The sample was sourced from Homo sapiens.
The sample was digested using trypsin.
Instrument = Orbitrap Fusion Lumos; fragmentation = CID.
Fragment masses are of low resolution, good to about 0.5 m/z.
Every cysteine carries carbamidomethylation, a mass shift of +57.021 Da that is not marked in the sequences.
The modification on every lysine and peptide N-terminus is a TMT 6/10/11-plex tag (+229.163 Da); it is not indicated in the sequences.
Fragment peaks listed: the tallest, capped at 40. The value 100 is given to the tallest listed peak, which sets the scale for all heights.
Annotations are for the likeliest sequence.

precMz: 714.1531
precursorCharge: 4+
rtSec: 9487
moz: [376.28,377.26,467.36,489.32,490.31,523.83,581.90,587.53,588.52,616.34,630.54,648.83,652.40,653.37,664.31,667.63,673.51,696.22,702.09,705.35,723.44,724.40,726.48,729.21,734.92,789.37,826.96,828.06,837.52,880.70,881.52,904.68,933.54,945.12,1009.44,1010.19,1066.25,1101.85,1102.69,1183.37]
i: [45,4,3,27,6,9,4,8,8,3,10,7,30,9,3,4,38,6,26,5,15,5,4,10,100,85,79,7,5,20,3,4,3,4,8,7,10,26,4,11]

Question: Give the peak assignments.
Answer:
ion	m/z
y1	376.28
y1 13C	377.26
y2	489.32
y2 13C	490.31
b7 2+	523.83
b8 2+	588.52
y3	652.40
y3 13C	653.37
b10 2+	702.09
y4-H2O	705.35
y4	723.44
y4 13C	724.40
y8 2+	726.48
b11 2+	880.70
y11 2+	904.68
b6	933.54
b12 2+	945.12
b13 2+	1009.44
b14 2+	1066.25
b15 2+	1101.85
b16 2+	1183.37

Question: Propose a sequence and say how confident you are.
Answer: ADLEM(ox)QIENLKEELAYLK (very high)

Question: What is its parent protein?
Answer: Keratin, type I cytoskeletal 17 (KRT17, Q04695), residues 202 to 219.

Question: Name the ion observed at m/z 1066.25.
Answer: The ion observed at m/z 1066.25 is b14 2+. It represents the first 14 residues (ADLEMQIENLKEEL), charge 2+.

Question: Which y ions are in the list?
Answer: y1, y2, y3, y4, y8 and y11.

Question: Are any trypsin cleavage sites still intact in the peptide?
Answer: Count: 1. Location: after K11.